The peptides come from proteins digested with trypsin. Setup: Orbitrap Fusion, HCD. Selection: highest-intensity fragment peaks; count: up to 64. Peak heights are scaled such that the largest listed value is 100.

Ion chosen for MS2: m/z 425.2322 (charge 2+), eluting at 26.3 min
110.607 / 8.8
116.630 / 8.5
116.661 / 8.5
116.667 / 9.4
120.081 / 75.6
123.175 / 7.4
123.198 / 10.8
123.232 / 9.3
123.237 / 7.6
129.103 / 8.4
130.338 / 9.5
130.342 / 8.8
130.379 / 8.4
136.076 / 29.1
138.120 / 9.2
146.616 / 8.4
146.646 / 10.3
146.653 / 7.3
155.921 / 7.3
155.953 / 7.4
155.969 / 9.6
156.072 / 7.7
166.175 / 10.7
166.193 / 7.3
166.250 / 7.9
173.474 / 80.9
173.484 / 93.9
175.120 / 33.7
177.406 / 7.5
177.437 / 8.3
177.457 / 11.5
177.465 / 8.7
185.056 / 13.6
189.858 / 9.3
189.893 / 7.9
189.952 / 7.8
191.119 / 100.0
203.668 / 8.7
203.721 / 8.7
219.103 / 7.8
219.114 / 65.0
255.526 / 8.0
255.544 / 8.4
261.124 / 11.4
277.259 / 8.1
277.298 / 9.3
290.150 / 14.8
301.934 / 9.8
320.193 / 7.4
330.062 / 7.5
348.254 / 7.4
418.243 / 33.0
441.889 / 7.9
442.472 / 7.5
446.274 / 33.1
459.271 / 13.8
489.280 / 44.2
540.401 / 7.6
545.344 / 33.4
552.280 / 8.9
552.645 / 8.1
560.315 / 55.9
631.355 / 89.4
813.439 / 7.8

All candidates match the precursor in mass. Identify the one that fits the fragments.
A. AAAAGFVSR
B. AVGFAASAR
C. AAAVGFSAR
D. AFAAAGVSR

D, that is, AFAAAGVSR. Matched b and y ions: 1 for A, 1 for B, 1 for C and 7 for D.

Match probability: 99%
Assigned peaks: imm. F at 120.081; y1 at 175.120; a2 at 191.119; b2 at 219.114; b3 at 290.150; y4 at 418.243; y5 at 489.280; y6 at 560.315; y7 at 631.355